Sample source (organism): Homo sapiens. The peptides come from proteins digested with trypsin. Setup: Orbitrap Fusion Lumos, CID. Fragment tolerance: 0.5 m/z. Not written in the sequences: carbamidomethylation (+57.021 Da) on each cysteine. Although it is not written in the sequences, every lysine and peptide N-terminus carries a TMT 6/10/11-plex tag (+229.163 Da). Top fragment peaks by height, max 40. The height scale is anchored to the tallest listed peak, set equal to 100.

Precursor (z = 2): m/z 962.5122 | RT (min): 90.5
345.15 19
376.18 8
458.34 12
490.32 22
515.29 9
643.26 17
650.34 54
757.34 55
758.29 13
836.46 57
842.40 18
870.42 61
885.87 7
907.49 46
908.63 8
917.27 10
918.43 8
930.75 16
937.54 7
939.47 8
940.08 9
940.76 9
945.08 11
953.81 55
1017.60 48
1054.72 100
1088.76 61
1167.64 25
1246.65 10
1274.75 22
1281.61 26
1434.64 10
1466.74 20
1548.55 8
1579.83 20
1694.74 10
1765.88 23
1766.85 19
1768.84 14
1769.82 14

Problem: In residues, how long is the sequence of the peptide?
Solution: The peptide is 13 residues long.

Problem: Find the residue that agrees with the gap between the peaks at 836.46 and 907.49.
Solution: Peak-to-peak difference 71.03; matches alanine (A), residue mass 71.04.

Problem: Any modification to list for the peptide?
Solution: No, nothing to report.

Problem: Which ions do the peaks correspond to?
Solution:
345.15 → b1
376.18 → y1
458.34 → b2
490.32 → y3
515.29 → b3
643.26 → b4
650.34 → y4
757.34 → b5
758.29 → b5 iso1
836.46 → y5
870.42 → b6
907.49 → y6
908.63 → y6 iso1
953.81 → p-H2O²⁺
1017.60 → b7
1054.72 → y7
1088.76 → b8
1167.64 → y8
1246.65 → a9
1274.75 → b9
1281.61 → y9
1434.64 → b10
1466.74 → y11
1579.83 → y12

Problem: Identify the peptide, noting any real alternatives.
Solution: DLGQNIFAWCGGK
Confidence: high, 99%